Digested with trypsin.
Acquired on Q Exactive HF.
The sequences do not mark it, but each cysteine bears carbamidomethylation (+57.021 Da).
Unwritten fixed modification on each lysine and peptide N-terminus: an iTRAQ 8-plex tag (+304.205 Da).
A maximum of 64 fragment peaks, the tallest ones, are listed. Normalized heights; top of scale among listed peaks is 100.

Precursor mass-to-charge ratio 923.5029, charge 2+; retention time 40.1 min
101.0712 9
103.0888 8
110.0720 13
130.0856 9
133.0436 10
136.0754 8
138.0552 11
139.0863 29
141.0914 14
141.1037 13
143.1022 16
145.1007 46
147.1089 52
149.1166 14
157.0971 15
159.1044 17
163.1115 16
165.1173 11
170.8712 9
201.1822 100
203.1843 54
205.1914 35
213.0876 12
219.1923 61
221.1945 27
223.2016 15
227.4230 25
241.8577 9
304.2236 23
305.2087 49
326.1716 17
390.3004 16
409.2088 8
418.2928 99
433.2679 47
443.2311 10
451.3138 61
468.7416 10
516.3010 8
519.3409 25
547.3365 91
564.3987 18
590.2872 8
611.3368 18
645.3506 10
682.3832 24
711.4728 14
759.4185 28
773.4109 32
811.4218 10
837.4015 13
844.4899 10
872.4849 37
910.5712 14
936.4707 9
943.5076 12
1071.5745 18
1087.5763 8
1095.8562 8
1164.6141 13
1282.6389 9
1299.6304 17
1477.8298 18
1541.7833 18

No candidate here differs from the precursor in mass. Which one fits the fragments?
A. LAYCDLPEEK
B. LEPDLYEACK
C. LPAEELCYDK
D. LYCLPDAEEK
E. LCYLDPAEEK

(B)

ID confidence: 90%
Matched peaks:
133.0436 imm(C(cam))
136.0754 imm(Y)
305.2087 tag ion
326.1716 int. PDL
390.3004 a1
418.2928 b1
451.3138 y1
519.3409 a2
547.3365 b2
611.3368 y2
682.3832 y3
759.4185 b4
811.4218 y4
872.4849 b5
1087.5763 y6
1164.6141 b7
1282.6389 y8-NH3
1299.6304 y8